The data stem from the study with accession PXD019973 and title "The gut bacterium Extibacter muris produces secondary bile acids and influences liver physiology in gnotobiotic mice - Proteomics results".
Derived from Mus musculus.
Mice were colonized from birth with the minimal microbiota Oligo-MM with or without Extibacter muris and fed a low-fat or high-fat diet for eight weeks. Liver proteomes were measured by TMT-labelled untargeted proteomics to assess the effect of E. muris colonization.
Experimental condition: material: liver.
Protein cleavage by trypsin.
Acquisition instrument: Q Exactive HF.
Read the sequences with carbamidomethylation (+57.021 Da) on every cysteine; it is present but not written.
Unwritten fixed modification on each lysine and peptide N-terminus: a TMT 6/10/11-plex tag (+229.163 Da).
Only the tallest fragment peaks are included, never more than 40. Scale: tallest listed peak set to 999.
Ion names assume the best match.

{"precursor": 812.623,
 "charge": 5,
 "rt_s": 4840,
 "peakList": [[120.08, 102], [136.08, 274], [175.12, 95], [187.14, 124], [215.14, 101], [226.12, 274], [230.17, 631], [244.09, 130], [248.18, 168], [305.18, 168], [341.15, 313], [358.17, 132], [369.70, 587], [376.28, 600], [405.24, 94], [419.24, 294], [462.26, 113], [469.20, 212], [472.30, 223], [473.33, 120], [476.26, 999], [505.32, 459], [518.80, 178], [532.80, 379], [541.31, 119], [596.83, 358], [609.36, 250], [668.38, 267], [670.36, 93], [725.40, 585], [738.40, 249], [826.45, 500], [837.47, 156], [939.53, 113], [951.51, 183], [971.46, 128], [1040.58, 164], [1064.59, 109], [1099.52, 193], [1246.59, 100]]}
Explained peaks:
376.28,y1+
505.32,y2+
668.38,y3+
725.40,y4+
826.45,y5+
939.53,y6+
1040.58,y7+
472.30,b2+
609.36,b3+
305.18,b3++
738.40,b4+
369.70,b4++
837.47,b5+
419.24,b5++
951.51,b6+
476.26,b6++
1064.59,b7+
532.80,b7++
596.83,b8++
670.36,b9++
187.14,IT-CO internal
215.14,IT internal
226.12,QP internal
244.09,QD internal
341.15,PQD internal
469.20,QPQD internal
120.08,immonium F
136.08,immonium Y
230.17,intact tag
Leading candidate: LEHEVNIQFPDKDDGNQPQDQITITGYEK (0.99)
Molecular formula: C170[13C]12H283N42[15N]3O59
Share of listed intensity explained: 86%
Backbone bonds with an ion: 15 of 28
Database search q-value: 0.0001
Taxon: Mus musculus
Neutral mass: 4058.079 Da
Order not shown by the fragments: L1-E2, P10-I22